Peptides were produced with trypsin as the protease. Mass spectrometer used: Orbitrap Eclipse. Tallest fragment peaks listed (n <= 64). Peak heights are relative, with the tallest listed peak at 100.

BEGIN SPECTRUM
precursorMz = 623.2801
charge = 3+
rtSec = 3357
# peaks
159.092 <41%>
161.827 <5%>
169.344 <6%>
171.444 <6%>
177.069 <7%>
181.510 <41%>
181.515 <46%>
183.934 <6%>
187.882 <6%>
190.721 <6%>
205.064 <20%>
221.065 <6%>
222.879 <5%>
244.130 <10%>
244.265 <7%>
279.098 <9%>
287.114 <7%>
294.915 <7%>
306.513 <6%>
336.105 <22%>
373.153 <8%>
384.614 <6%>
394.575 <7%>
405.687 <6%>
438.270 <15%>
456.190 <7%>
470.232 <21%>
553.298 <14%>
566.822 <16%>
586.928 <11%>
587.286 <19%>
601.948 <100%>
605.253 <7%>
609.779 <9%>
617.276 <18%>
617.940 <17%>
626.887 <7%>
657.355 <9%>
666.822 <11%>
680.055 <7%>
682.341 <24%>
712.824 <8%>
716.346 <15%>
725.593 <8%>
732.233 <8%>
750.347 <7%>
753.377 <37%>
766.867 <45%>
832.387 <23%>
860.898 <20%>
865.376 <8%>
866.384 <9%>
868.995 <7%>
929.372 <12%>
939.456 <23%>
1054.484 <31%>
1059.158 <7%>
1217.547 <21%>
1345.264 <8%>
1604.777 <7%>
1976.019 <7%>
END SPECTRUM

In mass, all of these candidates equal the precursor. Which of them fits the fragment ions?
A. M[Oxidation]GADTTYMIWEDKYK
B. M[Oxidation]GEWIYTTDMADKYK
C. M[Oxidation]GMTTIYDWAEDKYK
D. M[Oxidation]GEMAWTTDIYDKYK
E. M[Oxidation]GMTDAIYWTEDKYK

C. Matched b and y ions: 6 for A, 5 for B, 15 for C, 6 for D and 9 for E.

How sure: 99%
Assigned peaks: 159.092 [Imm-W]; 177.069 [a2]; 205.064 [b2]; 244.130 [int(DK)]; 279.098 [int(YD)]; 336.105 [b3]; 373.153 [b4-CH4SO]; 438.270 [y3]; 470.232 [y7(2+)]; 553.298 [y4]; 587.286 [b6-CH4SO]; 601.948 [prec-CH4SO(3+)]; 617.276 [prec-H2O(3+)]; 682.341 [y5]; 716.346 [y11(2+)]; 750.347 [b7-CH4SO]; 753.377 [y6]; 766.867 [y12(2+)]; 832.387 [y13(2+)]; 860.898 [y14(2+)]; 865.376 [b8-CH4SO]; 929.372 [b8]; 939.456 [y7]; 1054.484 [y8]; 1217.547 [y9]